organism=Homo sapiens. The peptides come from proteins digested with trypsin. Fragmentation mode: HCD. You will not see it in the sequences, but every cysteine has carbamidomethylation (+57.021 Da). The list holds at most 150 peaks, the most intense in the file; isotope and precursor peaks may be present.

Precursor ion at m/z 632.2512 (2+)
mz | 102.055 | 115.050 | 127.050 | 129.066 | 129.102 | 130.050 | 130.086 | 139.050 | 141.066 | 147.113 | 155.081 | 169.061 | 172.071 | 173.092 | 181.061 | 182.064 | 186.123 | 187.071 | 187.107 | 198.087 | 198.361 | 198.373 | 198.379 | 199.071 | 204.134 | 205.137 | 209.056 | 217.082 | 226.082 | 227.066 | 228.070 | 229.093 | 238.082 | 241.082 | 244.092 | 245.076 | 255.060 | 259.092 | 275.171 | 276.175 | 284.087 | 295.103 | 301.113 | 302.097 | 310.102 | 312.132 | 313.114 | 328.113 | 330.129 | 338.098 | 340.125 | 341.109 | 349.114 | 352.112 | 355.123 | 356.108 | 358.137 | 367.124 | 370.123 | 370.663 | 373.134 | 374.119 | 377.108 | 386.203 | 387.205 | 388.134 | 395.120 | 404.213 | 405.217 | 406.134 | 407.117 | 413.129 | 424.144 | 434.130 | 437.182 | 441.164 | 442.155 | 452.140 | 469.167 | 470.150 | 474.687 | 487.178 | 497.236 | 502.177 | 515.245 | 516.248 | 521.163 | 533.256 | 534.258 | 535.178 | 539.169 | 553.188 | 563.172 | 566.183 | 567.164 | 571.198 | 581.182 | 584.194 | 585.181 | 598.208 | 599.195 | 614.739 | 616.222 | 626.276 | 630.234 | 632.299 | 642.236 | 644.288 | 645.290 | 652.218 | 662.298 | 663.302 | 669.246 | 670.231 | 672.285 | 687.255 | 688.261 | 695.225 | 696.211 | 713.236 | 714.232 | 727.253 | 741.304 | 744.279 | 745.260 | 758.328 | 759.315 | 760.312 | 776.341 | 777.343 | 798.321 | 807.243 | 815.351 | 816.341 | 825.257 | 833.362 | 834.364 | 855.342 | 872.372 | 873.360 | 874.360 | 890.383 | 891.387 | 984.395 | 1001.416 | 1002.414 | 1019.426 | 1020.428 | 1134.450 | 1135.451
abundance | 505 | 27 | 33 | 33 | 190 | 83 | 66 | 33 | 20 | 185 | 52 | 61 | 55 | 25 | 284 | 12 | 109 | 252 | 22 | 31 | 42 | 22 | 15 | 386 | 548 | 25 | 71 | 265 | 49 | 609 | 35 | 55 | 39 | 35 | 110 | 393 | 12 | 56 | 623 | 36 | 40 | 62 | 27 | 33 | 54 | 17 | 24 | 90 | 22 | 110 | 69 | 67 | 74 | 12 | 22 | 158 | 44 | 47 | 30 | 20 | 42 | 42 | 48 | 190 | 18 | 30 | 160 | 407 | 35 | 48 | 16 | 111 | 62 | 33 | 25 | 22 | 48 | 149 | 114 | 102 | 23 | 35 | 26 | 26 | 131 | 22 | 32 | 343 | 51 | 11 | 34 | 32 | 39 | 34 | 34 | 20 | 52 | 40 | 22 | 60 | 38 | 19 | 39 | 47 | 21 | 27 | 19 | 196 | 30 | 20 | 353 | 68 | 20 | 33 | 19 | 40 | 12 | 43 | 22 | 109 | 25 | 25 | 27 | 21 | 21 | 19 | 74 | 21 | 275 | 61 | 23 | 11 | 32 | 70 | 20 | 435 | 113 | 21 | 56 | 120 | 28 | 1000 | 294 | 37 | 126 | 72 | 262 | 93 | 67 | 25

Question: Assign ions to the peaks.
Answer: 147.11 -> y1 +K | 204.13 -> y2 +G | 275.17 -> y3 +A | 404.21 -> y4 +E | 533.26 -> y5 +E | 662.30 -> y6 +E | 776.34 -> y7 +N | 833.36 -> y8 +G | 890.38 -> y9 +G | 1019.43 -> y10 +E | 1134.45 -> y11 +D | 245.08 -> b2 +ED | 374.12 -> b3 +E | 129.10 -> y1-H2O | 130.09 -> y1-NH3 | 186.12 -> y2-H2O | 187.11 -> y2-NH3 | 386.20 -> y4-H2O | 515.25 -> y5-H2O | 644.29 -> y6-H2O | 758.33 -> y7-H2O | 759.32 -> y7-NH3 | 815.35 -> y8-H2O | 816.34 -> y8-NH3 | 872.37 -> y9-H2O | 873.36 -> y9-NH3 | 437.18 -> y9-NH3++ | 1001.42 -> y10-H2O | 227.07 -> b2-H2O | 356.11 -> b3-H2O | 413.13 -> b4-H2O | 470.15 -> b5-H2O | 584.19 -> b6-H2O | 585.18 -> b6-NH3 | 713.24 -> b7-H2O | 102.06 -> a1 | 217.08 -> a2 | 115.05 -> int(GG) | 129.07 -> int(AG) | 169.06 -> int(EG-H2O) | 172.07 -> int(GN) | 187.07 -> int(EG) | 226.08 -> int(NE-H2O) | 229.09 -> int(GGN) | 241.08 -> int(EE-H2O) | 244.09 -> int(NE) | 259.09 -> int(EE) | 284.09 -> int(DEG-H2O) | 301.11 -> int(GNE) | 302.10 -> int(DEG) | 330.13 -> int(EEA) | 355.12 -> int(NEE-H2O) | 358.14 -> int(EGGN) | 370.12 -> int(EEE-H2O) | 373.13 -> int(NEE) | 388.13 -> int(EEE) | 502.18 -> int(NEEE) | 205.14 -> y2 isotope | 228.07 -> b2-H2O isotope | 276.18 -> y3 isotope | 387.21 -> y4-H2O isotope | 405.22 -> y4 isotope | 516.25 -> y5-H2O isotope | 534.26 -> y5 isotope | 645.29 -> y6-H2O isotope | 663.30 -> y6 isotope | 760.31 -> y7-NH3 isotope | 777.34 -> y7 isotope | 834.36 -> y8 isotope | 874.36 -> y9-NH3 isotope | 891.39 -> y9 isotope | 1002.41 -> y10-H2O isotope | 1020.43 -> y10 isotope | 1135.45 -> y11 isotope

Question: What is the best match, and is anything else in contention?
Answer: EDEGGNEEEAGK
P(correct): 99%

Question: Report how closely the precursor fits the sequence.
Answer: Calculation gives m/z 632.2522, hence an error of -1.6 ppm.